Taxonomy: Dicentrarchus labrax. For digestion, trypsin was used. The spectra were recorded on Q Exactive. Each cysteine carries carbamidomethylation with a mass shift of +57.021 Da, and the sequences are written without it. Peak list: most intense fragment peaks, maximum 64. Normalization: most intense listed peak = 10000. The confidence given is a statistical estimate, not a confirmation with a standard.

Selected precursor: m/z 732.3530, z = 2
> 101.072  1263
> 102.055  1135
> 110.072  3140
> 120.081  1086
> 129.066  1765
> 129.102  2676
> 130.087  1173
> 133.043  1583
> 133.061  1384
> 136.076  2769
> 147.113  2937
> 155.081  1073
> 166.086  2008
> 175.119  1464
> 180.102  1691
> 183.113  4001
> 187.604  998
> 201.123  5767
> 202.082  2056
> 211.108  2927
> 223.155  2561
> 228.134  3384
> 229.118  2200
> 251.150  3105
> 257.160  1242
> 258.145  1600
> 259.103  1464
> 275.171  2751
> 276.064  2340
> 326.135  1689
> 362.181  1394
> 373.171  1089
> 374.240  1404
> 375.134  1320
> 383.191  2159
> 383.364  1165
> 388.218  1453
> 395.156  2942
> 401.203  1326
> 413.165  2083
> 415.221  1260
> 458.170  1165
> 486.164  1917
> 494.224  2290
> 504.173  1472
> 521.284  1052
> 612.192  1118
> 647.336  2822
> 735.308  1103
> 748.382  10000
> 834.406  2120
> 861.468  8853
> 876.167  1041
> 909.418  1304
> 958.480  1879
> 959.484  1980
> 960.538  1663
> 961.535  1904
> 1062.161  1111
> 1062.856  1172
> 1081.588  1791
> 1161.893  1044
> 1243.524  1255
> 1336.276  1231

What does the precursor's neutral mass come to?
From (m/z − 1.00728) × 2 we get 1462.691 Da.

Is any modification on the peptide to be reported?
Nope.

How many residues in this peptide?
It has 13 residues.

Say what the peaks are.
101.072,immonium Q
102.055,a1
129.102,y1-18
130.087,y1-17
133.043,immonium C(cam)
147.113,y1
201.123,a2
211.108,b2-18
229.118,b2
257.160,y2-18
258.145,y2-17
275.171,y2
326.135,b3-18
373.171,internal SGEV
374.240,y3
375.134,internal VDC
486.164,b4-18
504.173,b4
647.336,y6
748.382,y7
861.468,y8
960.538,y9
961.535,y9 13C

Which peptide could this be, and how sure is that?
EVDCVITSGEVQK
Match confidence: high, 99%

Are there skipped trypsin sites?
Missed sites: 0.